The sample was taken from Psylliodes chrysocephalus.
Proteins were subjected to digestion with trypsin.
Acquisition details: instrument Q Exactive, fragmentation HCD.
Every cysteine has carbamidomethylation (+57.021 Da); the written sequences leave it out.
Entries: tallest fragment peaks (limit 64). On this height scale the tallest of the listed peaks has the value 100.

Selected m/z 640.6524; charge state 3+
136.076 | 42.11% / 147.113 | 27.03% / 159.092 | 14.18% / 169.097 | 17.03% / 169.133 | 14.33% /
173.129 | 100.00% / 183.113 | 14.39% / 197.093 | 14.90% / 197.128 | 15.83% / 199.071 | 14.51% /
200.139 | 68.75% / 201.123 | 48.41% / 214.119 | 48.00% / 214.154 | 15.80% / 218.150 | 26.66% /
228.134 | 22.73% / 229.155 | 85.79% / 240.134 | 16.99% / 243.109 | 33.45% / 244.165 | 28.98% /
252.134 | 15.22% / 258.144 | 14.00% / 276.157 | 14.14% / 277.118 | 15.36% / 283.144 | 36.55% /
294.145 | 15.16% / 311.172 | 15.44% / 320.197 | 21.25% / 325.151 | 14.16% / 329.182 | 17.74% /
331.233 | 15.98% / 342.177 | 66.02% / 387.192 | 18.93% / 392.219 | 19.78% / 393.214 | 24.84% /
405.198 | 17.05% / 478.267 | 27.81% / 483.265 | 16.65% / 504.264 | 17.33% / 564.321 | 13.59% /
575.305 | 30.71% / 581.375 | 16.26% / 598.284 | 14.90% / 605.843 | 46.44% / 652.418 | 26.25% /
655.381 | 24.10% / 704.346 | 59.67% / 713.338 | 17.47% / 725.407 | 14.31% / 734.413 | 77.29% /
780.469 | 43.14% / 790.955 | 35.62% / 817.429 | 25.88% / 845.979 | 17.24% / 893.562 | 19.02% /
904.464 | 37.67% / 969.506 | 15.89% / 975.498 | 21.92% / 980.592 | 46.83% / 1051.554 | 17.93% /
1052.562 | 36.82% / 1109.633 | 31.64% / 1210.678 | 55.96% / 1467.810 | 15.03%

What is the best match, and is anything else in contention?
SIQATDLSEASIEAVEEK
Conf.: 0.99

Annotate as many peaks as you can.
147.113 y1, 276.157 y2, 405.198 y3, 504.264 y4, 575.305 y5, 704.346 y6, 817.429 y7, 904.464 y8, 975.498 y9, 201.123 b2, 329.182 b3, 258.144 y2-H2O, 387.192 y3-H2O, 183.113 b2-H2O, 311.172 b3-H2O, 598.284 b6-H2O, 173.129 a2

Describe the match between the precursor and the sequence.
Using the theoretical m/z of 640.6530, one obtains an error of -0.9 ppm.

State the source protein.
ADF-H domain-containing protein (PSYICH_LOCUS6932, A0A9P0CVM0), residues 124 to 141.